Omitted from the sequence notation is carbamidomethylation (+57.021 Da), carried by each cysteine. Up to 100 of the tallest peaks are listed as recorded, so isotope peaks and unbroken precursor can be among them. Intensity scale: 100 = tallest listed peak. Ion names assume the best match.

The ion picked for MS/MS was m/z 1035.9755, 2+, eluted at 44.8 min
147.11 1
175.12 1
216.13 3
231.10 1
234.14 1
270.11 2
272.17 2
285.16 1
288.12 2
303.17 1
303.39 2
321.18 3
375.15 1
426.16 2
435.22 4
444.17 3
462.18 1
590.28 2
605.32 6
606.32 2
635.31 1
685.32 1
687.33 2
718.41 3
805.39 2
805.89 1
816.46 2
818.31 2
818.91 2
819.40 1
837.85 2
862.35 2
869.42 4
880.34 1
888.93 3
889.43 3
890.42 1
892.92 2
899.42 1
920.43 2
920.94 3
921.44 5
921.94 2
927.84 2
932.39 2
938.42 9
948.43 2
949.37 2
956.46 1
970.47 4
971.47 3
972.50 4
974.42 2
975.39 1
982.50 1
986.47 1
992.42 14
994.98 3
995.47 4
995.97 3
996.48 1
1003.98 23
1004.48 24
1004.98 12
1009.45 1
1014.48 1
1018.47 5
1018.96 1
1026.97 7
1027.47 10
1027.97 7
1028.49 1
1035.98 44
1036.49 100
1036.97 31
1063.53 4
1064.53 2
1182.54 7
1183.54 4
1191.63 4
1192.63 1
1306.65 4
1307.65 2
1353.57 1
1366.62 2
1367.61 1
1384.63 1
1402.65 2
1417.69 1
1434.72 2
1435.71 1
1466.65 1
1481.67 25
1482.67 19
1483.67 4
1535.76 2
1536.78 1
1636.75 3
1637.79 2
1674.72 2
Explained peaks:
| m/z | ion |
|---|---|
| 175.12 | y1 |
| 270.11 | b3-H2O |
| 285.16 | internal SSK-H2O |
| 288.12 | b3 |
| 303.17 | internal SSK |
| 375.15 | b4 |
| 444.17 | b5-H2O |
| 462.18 | b5 |
| 590.28 | b6 |
| 635.31 | y7 |
| 687.33 | b7 |
| 805.39 | y15²⁺ |
| 805.89 | y15²⁺ isotope |
| 899.42 | y9 |
| 948.43 | y18-NH3²⁺ |
| 970.47 | y10 |
| 971.47 | y10 isotope |
| 1026.97 | precursor-H2O²⁺ |
| 1027.47 | precursor-NH3²⁺ |
| 1027.97 | precursor-NH3²⁺ isotope |
| 1035.98 | precursor²⁺ |
| 1036.49 | precursor²⁺ isotope |
| 1182.54 | y12 |
| 1183.54 | y12 isotope |
| 1366.62 | y13-H2O |
| 1384.63 | y13 |
| 1481.67 | y14 |
| 1482.67 | y14 isotope |
| 1483.67 | y14 2nd isotope |
Best candidate: ASESSKPW[Oxidation]PDATYGTGSASR [0.90]
Modified residues: oxidation on W8 | Share of listed intensity explained: 50% | Protein match: Thyroid hormone receptor-associated protein 3 (THRAP3, Q9Y2W1) | Location: 216-235 | Taxon: Homo sapiens | Measured neutral mass: 2069.936 Da | Order not shown by the fragments: A1-E3, P9-D10, T12-Y13, G14-S19

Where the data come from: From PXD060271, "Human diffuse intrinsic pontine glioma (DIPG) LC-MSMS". The origin of the sample is Homo sapiens. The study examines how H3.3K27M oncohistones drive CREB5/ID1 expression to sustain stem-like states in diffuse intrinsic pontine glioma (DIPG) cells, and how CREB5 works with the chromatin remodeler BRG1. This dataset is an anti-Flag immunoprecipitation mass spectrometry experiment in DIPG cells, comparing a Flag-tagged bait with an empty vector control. Whole cell lysates pulled down with anti-Flag affinity gel; eluates run on SDS-PAGE, Coomassie-stained, all bands excised and in-gel digested; LC-MS/MS on Q Exactive HF; proteins searched against human UniProt at 1% FDR. The digesting enzyme was trypsin. The spectra come from Q Exactive HF, and fragmentation was by HCD.